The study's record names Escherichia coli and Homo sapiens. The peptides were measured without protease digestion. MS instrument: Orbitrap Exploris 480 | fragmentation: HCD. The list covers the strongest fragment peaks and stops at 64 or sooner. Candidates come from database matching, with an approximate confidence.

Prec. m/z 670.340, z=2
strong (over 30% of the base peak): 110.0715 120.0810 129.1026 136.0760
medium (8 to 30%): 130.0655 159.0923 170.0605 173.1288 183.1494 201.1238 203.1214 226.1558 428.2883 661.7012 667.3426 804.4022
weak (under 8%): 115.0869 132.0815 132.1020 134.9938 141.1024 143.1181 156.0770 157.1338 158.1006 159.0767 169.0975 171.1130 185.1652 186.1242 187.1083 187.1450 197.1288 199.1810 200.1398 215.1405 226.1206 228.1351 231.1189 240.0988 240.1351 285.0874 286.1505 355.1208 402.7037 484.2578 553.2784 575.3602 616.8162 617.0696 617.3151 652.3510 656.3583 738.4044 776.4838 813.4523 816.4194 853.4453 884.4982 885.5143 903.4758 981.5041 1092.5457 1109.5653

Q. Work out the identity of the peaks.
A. [(132.10, "y1 +L"), (428.29, "y4 +PKA"), (575.36, "y5 +F"), (853.45, "y7 +DY"), (981.50, "y8 +Q"), (1109.57, "y9 +Q"), (231.12, "b2 +MV"), (1092.55, "y9-NH3"), (203.12, "a2"), (120.08, "F immonium"), (136.08, "Y immonium")]

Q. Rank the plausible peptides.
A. MVQQDYFPKAL [firm]

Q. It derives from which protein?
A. Ran GTPase-activating protein 1 (RANGAP1, P46060, Homo sapiens), residues 545 to 555.

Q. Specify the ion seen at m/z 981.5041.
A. The peak at m/z 981.5041 belongs to y8, i.e. the last 8 residues (QDYFPKAL), charge 1+.

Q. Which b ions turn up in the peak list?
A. b2.